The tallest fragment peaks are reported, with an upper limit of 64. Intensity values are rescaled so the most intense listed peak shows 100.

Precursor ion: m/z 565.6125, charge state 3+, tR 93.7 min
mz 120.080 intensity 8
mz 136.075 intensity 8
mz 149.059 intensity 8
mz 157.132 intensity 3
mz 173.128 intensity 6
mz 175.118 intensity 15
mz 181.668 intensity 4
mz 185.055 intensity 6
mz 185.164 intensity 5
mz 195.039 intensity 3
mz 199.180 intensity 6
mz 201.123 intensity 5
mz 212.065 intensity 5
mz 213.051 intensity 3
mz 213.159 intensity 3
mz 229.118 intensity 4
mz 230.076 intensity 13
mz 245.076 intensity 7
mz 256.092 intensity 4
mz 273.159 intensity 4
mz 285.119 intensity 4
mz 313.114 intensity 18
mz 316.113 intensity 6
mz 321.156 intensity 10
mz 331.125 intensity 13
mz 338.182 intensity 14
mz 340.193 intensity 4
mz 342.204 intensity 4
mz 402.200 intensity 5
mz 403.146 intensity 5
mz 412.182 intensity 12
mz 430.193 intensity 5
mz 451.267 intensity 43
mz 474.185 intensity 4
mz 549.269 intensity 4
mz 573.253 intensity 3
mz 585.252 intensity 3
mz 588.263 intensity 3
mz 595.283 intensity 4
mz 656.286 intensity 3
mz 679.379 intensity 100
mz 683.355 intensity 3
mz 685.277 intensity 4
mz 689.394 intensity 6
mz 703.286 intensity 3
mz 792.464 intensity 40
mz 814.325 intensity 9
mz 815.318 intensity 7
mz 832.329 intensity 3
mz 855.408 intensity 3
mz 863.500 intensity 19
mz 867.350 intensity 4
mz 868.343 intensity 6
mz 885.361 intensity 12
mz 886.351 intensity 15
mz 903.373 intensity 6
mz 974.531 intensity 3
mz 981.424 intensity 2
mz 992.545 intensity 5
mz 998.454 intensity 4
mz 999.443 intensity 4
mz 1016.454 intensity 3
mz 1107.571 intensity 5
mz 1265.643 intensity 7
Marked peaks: immonium Y at 136.075, int TV-CO at 173.128, y1 at 175.118, int TV at 201.123, b2-H2O at 212.065, b2-NH3 at 213.051, int LD at 229.118, b2 at 230.076, int DE at 245.076, b3-H2O at 313.114, int DEA at 316.113, y2-NH3 at 321.156, b3 at 331.125, y2 at 338.182, y5++ at 340.193, int LLD at 342.204, a4 at 402.200, int GTDE at 403.146, b4-H2O at 412.182, b4 at 430.193, y3 at 451.267, y4-NH3 at 549.269, b6 at 588.263, y5 at 679.379, b7-H2O at 685.277, b7 at 703.286, y6 at 792.464, b8-H2O at 814.325, b8 at 832.329, y7 at 863.500, b9-H2O at 885.361, b9-NH3 at 886.351, b9 at 903.373, y8-H2O at 974.531, y8 at 992.545, b10-H2O at 998.454, b10 at 1016.454, y9 at 1107.571, y11 at 1265.643
Top candidate: DNTVGTDEALLDIYR (secure, 99%)
Calculated monoisotopic mass: 1693.8159 Da
Mass error: -0.1 ppm
Matched intensity: 80%
Order not fixed by the main ion series: D1-N2, G5-T6, L11-D12

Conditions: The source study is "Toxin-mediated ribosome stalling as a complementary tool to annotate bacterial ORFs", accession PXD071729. organism=Mycobacterium tuberculosis H37Rv. enzyme=trypsin. The experiment used Orbitrap Eclipse as its mass spectrometer.